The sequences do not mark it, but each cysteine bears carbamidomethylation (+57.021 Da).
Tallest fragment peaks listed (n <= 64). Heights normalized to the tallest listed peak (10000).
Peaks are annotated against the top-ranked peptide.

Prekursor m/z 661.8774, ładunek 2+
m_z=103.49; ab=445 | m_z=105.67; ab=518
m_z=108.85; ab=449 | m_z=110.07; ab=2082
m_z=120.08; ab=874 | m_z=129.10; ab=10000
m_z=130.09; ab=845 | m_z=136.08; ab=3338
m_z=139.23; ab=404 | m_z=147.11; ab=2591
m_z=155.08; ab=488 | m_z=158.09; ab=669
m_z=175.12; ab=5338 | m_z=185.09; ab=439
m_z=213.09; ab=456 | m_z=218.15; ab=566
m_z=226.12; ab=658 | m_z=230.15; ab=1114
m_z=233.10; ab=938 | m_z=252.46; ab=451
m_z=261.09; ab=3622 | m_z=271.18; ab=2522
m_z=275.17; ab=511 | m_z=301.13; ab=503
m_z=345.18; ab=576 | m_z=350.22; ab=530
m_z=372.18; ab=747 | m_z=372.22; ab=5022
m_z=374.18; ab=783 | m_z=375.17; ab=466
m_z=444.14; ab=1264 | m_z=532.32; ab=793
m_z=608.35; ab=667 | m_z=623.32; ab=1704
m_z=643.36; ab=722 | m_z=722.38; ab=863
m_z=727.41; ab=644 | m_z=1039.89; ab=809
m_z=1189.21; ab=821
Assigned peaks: y1-H2O 129.10 | y4 372.22 | y1 147.11 | imm. H 110.07 | b2 230.15 | y1-NH3 130.09 | y6 608.35 | int. PGA 226.12 | b3 345.18 | y2 218.15 | int. LHV 350.22 | y3 275.17
Putative IDs:
  TKDGSLLHVPGAK (0.99)
Mass error: +3.7 ppm; Share of listed intensity explained: 45%; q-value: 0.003; Protein match: Glutamate dehydrogenase (HMPREF9195_02299, A0AA87NKC4); Location: 269-281

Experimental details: The sample: material: cell pellet. Digestion: trypsin. MS instrument: Q Exactive.